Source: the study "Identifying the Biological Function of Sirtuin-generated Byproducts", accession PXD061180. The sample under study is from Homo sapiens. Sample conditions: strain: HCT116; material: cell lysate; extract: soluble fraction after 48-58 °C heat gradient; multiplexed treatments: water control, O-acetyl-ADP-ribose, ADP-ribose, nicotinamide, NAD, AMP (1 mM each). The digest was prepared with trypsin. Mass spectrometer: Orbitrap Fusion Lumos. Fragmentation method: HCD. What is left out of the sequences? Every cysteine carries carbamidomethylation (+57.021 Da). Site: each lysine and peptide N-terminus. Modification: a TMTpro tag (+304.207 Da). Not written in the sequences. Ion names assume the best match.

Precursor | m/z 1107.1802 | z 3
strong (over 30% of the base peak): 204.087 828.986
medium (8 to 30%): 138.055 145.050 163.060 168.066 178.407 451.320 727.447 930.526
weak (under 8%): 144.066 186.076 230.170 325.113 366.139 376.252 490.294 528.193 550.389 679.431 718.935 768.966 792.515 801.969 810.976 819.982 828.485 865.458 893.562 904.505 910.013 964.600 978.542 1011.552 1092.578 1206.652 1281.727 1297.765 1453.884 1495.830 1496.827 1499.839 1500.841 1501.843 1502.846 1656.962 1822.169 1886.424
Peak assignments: y(1) +K at 451.32 | y(2) +V at 550.39 | y(3) +E at 679.43 | y(4) +I at 792.52 | y(5) +T at 893.56 | y(6) +A at 964.60 | b(1) +A at 376.25 | b(2) +N at 490.29 | b(6) at 904.51 | HexNAc fragment at 138.06 | HexNAc fragment at 144.07 | HexNAc-2H2O at 168.07 | HexNAc-H2O at 186.08 | HexNAc at 204.09 | HexHexNAc at 366.14 | Hex2HexNAc at 528.19 | Y0++ at 727.45 | Y1++ at 828.99 | Y2++ at 930.53 | Y3++ at 1011.55 | Y4++ at 1092.58 | Y0 at 1453.88 | Y1 at 1656.96
Best candidate: AN[+1864.6342]ATIEVK isolated at M+1 (90%)
Chemical formula: C122[13C]14H230N14[15N]4O74 | Monoisotopic mass: 3317.5139 Da | Matched intensity: 71% | Bonds covered: 7 of 7 | From protein: Neuroplastin (NPTN, Q9Y639) | Protein positions: 228-235 | Taxon: Homo sapiens | Residues whose order the peaks leave open: none